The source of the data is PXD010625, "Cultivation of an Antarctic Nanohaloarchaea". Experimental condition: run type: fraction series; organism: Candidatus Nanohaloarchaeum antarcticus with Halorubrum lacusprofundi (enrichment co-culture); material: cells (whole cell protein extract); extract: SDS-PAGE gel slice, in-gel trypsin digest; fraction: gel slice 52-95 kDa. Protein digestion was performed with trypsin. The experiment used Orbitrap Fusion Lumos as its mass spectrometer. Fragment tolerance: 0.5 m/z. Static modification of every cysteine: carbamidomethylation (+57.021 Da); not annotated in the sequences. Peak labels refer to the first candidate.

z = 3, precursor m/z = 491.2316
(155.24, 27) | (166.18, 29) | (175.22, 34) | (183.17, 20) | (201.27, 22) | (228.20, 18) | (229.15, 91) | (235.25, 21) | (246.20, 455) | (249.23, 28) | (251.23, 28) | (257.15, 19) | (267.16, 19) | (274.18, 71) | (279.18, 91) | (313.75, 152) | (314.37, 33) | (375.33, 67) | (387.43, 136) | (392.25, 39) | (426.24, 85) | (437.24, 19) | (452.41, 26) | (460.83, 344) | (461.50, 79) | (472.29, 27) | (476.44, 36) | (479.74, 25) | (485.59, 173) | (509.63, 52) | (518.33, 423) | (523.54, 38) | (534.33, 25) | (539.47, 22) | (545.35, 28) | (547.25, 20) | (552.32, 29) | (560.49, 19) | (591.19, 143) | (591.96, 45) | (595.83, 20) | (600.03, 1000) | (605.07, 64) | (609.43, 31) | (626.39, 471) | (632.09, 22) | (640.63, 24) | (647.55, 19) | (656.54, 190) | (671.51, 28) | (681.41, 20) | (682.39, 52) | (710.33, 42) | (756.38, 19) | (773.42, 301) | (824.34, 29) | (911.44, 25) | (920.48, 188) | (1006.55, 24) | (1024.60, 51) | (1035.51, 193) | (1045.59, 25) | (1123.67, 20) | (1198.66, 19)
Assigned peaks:
- y9++, 600.03
- y5, 626.39
- a2, 246.20
- y8++, 518.33
- y7++, 460.83
- y6, 773.42
- y8, 1035.51
- y10++, 656.54
- y7, 920.48
- parent-H2O+++, 485.59
- y5++, 313.75
- y9-H2O++ or y9-NH3++, 591.19
- y6++, 387.43
- b2, 274.18
- y3, 375.33
- y1, 175.22
- b4, 552.32
- y4-NH3, 472.29
- b4-H2O, 534.33
- y9, 1198.66
- b3, 437.24
First choice: CLYDFFHNSIR (confidence 0.99)
Molecular formula: C67H94N18O18S
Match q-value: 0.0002
Observed mass: 1470.673 Da
Stretches of unproven order: H7-N8, S9-I10